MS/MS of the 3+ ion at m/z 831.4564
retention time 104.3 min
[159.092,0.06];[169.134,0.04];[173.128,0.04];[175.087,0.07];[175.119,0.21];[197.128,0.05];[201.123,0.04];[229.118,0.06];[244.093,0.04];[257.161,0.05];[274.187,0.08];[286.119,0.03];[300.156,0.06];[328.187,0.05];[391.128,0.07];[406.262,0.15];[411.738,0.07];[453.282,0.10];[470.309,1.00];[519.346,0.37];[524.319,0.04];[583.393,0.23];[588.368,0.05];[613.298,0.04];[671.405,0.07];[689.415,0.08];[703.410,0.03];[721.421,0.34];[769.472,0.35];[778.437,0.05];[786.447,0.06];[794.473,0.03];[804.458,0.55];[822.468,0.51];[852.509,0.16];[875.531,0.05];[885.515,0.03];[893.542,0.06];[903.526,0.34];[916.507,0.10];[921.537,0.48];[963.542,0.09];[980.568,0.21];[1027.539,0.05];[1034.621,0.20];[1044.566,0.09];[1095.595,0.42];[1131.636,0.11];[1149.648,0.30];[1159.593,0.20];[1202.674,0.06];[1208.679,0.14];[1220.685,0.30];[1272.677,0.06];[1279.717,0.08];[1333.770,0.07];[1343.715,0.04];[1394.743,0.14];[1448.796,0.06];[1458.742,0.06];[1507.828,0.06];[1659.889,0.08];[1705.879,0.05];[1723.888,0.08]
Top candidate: [+304.2071]-TLW[+15.9949]TVLDAIDQM[+15.9949]WLPVVR
Probability correct: 90%
Modifications: a TMTpro tag on the N-terminus, oxidation on W3 and oxidation on M12
Theoretical neutral mass: 2491.3470 Da
Error: +0.2 ppm
Explained intensity: 92%
Source protein: Phosphoglycerate mutase 1 (Pgam1, P25113)
Location: 66-83
Species: Rattus norvegicus
Order taken from the database: P15-V16
Matched peaks:
  175.119 y_1 +R
  274.187 y_2 +V
  470.309 y_4 +PV
  583.393 y_5 +L
  769.472 y_6 +W
  916.507 y_7 +M[+15.9949]
  1044.566 y_8 +Q
  1159.593 y_9 +D
  1272.677 y_10 +I
  1343.715 y_11 +A
  1458.742 y_12 +D
  406.262 b_1 +[+304.2071]-T
  519.346 b_2 +L
  721.421 b_3 +W[+15.9949]
  822.468 b_4 +T
  921.537 b_5 +V
  1034.621 b_6 +L
  1149.648 b_7 +D
  1220.685 b_8 +A
  1333.770 b_9 +I
  1448.796 b_10 +D
  1723.888 b_12 +QM[+15.9949]
  257.161 y_2-NH3
  453.282 y_4-NH3
  852.509 y_7-CH4SO
  980.568 y_8-CH4SO
  1027.539 y_8-NH3
  1095.595 y_9-CH4SO
  1208.679 y_10-CH4SO
  1279.717 y_11-CH4SO
  1394.743 y_12-CH4SO
  1507.828 y_13-CH4SO
  703.410 b_3-H2O
  804.458 b_4-H2O
  903.526 b_5-H2O
  1131.636 b_7-H2O
  1202.674 b_8-H2O
  1659.889 b_12-CH4SO
  1705.879 b_12-H2O
  794.473 a_4
  893.542 a_5
  169.134 internal PV-CO
  173.128 internal TV-CO
  197.128 internal PV
  201.123 internal TV
  229.118 internal LD
  244.093 internal DQ
  300.156 internal LDA
  328.187 internal VLD
  391.128 internal DQM[+15.9949]
  159.092 imm(W)

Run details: Sample source (organism): Rattus norvegicus. Sample conditions: material: hippocampus; time: aged (70 weeks old at start); tmt mix: ethanol gavage and water gavage rats; fraction: 13. Proteins were digested with trypsin. Instrument = Q Exactive HF.